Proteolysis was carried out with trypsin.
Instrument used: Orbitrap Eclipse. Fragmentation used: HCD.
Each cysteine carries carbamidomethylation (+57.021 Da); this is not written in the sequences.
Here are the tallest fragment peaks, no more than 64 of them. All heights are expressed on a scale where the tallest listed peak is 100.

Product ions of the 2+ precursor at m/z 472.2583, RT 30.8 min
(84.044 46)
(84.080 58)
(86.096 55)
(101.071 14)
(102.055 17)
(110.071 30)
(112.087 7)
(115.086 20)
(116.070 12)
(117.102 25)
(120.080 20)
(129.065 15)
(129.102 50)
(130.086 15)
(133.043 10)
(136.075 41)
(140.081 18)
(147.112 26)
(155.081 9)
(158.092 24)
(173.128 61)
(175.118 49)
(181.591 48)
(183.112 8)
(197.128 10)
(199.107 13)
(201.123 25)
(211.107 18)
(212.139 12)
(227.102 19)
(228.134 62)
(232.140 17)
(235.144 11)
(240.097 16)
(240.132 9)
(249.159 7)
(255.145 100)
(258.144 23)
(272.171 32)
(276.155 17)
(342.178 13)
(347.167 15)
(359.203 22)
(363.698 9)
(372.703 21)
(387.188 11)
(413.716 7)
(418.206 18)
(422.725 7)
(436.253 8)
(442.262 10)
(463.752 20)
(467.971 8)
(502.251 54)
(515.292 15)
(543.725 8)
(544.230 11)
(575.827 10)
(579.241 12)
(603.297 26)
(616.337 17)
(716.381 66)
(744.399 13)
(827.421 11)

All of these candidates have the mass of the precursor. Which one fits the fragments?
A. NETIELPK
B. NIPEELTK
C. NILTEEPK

Option C. b and y ions matched to peaks: 1 for A, 3 for B and 6 for C.

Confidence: 90%
Peak assignments: E-H2O immonium 84.044; K-NH3 immonium 84.080; L/I immonium 86.096; E immonium 102.055; y(1)-H2O 129.102; y(1)-NH3 130.086; y(1) 147.112; b(2)-NH3 211.107; b(2) 228.134; b(4) 442.262; y(4) 502.251; y(5) 603.297; y(6) 716.381